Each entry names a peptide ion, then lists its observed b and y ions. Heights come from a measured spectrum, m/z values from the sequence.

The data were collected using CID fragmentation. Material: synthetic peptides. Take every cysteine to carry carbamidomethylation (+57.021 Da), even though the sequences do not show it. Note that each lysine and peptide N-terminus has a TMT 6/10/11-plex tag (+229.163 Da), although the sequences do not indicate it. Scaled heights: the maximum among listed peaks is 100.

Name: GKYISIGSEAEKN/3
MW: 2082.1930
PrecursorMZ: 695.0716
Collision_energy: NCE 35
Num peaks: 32
322.728 5 b2^2
345.703 2 y4^2
404.260 19 b3^2
460.802 35 b4^2
482.251 5 y7^2
490.319 32 y2
504.318 69 b5^2
538.793 2 y8^2
560.860 47 b6^2
582.309 1 y9^2
589.371 30 b7^2
619.361 23 y3
632.887 34 b8^2
638.851 2 y10^2
644.450 7 b2
690.398 1 y4
697.408 10 b9^2
732.927 36 b10^2
797.448 40 b11^2
807.513 5 b3
819.441 9 y5
899.012 7 y12^2
906.473 14 y6
920.597 9 b4
963.494 100 y7
1007.629 6 b5
1076.578 7 y8
1120.713 3 b6
1163.611 11 y9
1177.734 2 b7
1264.767 1 b8
1276.695 1 y10

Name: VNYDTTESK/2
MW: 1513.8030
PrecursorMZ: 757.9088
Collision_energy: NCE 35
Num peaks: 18
329.239 27 b1
376.276 12 y1
443.282 19 b2
455.240 3 y6^2
463.308 55 y2
592.350 13 y3
593.793 6 y8^2
606.345 15 b3
693.398 22 y4
721.372 100 b4
794.446 91 y5
822.419 8 b5
909.473 24 y6
923.467 7 b6
1052.510 33 b7
1072.536 15 y7
1139.542 8 b8
1186.579 48 y8

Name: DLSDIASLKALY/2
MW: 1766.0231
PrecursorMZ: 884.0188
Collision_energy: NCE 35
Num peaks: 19
345.197 9 b1
458.281 6 b2
545.313 6 b3
660.340 57 b4
701.421 40 b9^2
723.460 20 y4
736.940 83 b10^2
773.424 13 b5
793.482 100 b11^2
836.544 6 y5
844.461 13 b6
923.576 13 y6
931.493 5 b7
994.613 18 y7
1044.578 5 b8
1107.698 38 y8
1222.724 5 y9
1309.756 9 y10
1422.841 8 y11